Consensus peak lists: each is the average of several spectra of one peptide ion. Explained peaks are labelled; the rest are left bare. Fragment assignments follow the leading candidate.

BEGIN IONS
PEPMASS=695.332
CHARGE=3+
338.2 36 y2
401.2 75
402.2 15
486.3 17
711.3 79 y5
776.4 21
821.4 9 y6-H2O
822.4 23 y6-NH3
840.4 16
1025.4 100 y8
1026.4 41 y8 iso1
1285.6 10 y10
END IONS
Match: VVSLPSTDIFDAQDEEYR
Assignment confidence: tentative, 60%

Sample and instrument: The sample material stems from Escherichia coli. Note that fragmentation was by HCD. Low-resolution MS/MS; allow 0.5 m/z on fragment masses.